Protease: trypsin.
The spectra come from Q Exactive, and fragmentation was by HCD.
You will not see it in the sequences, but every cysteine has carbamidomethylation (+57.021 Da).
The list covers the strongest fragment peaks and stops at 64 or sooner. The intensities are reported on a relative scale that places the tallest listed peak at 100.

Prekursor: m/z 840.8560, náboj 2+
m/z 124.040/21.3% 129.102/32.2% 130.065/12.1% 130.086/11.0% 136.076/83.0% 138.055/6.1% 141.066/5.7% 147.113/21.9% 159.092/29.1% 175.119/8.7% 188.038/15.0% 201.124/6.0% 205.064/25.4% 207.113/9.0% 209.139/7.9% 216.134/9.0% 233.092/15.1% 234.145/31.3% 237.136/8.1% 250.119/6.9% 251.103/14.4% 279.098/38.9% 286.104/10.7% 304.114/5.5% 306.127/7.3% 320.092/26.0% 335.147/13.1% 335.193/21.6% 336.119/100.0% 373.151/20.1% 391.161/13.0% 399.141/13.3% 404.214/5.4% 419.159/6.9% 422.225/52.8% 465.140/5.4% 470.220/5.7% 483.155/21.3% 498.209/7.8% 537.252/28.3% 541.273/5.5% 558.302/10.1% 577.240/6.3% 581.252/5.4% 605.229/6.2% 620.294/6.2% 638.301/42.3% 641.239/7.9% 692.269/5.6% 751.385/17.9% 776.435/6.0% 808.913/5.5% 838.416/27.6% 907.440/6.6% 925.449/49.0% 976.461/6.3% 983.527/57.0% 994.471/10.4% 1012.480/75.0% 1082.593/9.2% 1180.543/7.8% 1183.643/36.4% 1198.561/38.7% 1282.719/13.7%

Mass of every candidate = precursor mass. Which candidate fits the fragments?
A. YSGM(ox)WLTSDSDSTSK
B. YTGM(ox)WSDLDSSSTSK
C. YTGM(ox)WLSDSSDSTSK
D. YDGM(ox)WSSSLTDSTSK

Selected: D, YDGM(ox)WSSSLTDSTSK.

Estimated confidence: 99%
Labelled peaks: 129.102 is y1-H2O, 130.086 is y1-NH3, 136.076 is immonium Y, 147.113 is y1, 159.092 is immonium W, 201.124 is int SL, 205.064 is int GM(ox), 216.134 is y2-H2O, 234.145 is y2, 251.103 is a2, 279.098 is b2, 286.104 is int TDS-H2O, 304.114 is int TDS, 320.092 is int DGM(ox), 335.193 is y3, 336.119 is b3, 404.214 is y4-H2O, 419.159 is b4-CH4SO, 422.225 is y4, 465.140 is b4-H2O, 483.155 is b4, 537.252 is y5, 620.294 is y6-H2O, 638.301 is y6, 692.269 is b6-CH4SO, 751.385 is y7, 838.416 is y8, 907.440 is y9-H2O, 925.449 is y9, 994.471 is y10-H2O, 1012.480 is y10, 1180.543 is y11-H2O, 1198.561 is y11
Likely co-fragmented peptide: NM(ox)HVTVPTNIPQASR/2 at m/z 840.93, with 175.119 is y1, 558.302 is y5, 983.527 is y9, 1082.593 is y10, 1183.643 is y11, 1282.719 is y12